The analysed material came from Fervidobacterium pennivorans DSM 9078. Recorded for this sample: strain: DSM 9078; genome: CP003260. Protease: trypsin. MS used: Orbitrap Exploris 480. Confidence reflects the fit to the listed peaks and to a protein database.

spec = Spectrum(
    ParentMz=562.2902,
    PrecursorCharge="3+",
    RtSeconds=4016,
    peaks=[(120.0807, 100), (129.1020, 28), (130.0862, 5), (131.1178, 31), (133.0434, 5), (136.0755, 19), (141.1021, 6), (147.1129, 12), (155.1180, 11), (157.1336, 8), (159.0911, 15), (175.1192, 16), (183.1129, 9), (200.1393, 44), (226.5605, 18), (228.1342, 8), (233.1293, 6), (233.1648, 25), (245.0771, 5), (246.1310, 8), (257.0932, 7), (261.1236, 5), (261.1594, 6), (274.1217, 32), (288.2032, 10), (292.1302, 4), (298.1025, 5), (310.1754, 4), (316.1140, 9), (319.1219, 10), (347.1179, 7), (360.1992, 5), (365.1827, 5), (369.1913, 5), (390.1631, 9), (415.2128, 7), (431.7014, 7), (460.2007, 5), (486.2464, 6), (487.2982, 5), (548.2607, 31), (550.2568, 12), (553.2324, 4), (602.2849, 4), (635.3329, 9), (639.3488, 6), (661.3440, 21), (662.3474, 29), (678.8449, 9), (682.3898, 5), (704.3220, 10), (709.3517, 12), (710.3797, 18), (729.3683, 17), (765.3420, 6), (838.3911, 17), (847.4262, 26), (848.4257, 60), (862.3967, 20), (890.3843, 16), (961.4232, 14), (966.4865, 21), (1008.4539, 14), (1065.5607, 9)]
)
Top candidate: NITSGFVKEYEELR
Assignment confidence: 99%
Other contenders: nothing close
PTMs: none
Chemical formula: C75H117N19O25
Calculated monoisotopic mass: 1683.8468 Da
Precursor error: +1.2 ppm
Backbone bonds with an ion: 9 of 13
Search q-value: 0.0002
Protein: Methyl-accepting chemotaxis protein (Ferpe_1352, H9UD36)
Residues the ladder does not order: N1-I2, G5-F6, Y10-E12
Matched peaks: 175.1192 -> y1, 288.2032 -> y2, 709.3517 -> y5, 838.3911 -> y6, 966.4865 -> y7, 1065.5607 -> y8, 635.3329 -> y10^2, 678.8449 -> y11^2, 729.3683 -> y12^2, 228.1342 -> b2, 200.1393 -> a2, 292.1302 -> internal SGF, 120.0807 -> Imm-F, 136.0755 -> Imm-Y
Probable co-eluting peptide: FLEDAFAGESMAHMK, 3+, precursor 561.92. Ions: 147.1129 -> y1, 261.1594 -> b2, 415.2128 -> y3, 486.2464 -> y4, 704.3220 -> y6, 890.3843 -> y8, 961.4232 -> y9